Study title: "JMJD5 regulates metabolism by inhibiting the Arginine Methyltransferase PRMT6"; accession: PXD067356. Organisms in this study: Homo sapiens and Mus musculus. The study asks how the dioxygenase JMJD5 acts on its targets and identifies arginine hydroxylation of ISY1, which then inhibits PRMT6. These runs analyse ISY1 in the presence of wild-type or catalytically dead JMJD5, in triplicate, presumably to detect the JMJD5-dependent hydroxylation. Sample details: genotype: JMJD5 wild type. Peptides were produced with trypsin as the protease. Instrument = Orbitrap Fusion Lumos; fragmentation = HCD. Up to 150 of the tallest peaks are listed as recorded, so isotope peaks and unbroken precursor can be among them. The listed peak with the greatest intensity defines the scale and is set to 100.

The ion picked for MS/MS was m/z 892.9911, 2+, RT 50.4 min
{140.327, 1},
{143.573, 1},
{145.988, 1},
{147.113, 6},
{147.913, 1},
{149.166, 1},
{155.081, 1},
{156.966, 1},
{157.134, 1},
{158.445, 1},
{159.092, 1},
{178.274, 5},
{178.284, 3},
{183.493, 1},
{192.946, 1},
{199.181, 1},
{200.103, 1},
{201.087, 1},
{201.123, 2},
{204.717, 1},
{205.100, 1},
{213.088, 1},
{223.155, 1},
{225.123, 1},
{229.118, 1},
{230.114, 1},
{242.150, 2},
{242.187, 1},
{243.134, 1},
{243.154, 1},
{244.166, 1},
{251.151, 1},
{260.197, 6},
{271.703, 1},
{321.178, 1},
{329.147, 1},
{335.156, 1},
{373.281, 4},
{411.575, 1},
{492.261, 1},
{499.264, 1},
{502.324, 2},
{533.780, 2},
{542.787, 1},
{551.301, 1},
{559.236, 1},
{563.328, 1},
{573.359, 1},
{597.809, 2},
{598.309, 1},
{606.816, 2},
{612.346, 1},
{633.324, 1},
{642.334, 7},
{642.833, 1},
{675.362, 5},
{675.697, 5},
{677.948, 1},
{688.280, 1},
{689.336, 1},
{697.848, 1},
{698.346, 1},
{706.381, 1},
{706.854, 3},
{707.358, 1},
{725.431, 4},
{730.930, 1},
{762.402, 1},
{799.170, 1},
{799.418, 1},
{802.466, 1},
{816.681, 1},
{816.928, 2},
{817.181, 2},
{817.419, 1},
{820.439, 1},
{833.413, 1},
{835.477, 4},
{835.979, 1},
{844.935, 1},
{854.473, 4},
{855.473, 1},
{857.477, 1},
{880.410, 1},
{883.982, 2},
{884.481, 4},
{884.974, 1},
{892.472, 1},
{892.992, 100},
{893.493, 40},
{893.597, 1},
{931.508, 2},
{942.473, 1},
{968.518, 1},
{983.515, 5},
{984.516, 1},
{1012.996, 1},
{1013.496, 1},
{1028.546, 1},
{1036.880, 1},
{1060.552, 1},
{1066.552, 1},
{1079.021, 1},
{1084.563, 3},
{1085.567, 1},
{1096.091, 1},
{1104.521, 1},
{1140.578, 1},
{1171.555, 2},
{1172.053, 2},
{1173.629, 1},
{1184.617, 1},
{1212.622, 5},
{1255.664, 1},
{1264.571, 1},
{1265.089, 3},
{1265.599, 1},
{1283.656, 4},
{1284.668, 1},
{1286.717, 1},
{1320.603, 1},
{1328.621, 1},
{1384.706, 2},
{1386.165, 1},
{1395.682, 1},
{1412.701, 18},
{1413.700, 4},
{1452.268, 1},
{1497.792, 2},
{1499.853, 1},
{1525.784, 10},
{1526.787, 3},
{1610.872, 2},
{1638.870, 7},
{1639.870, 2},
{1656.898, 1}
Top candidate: DINRLLEETQAELLK
Match confidence: near certain
Modifications: none
Elemental formula: C77H133N21O27
Monoisotopic mass: 1783.9680 Da
Cleavages seen: 13 of 14
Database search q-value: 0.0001
Matched peaks: 147.113 y1; 200.103 int(QA); 201.087 int(AE); 201.123 a2; 225.123 int(LE-H2O); 229.118 b2; 230.114 int(TQ); 242.187 y2-H2O; 243.134 int(LE); 260.197 y2; 329.147 int(QAE); 373.281 y3; 492.261 b8++; 499.264 b4; 502.324 y4; 533.780 b9-H2O++; 542.787 b9++; 573.359 y5; 597.809 b10-H2O++; 598.309 b10-H2O++ isotope; 606.816 b10++; 612.346 b5; 633.324 b11-H2O++; 642.334 b11++; 642.833 b11++ isotope; 697.848 b12-H2O++; 698.346 b12-NH3++; 706.854 b12++; 707.358 b12++ isotope; 725.431 b6; 802.466 y7; 835.477 y14++; 835.979 y14++ isotope; 854.473 b7; 855.473 b7 isotope; 883.982 parent-H2O++; 884.481 parent-NH3++; 892.992 parent++; 893.493 parent++ isotope; 931.508 y8; 983.515 b8; 984.516 b8 isotope; 1060.552 y9; 1066.552 b9-H2O; 1084.563 b9; 1085.567 b9 isotope; 1173.629 y10; 1212.622 b10; 1255.664 a11; 1283.656 b11; 1284.668 b11 isotope; 1286.717 y11; 1384.706 a12; 1395.682 b12-NH3; 1412.701 b12; 1413.700 b12 isotope; 1497.792 a13; 1525.784 b13; 1526.787 b13 isotope; 1610.872 a14; 1638.870 b14; 1639.870 b14 isotope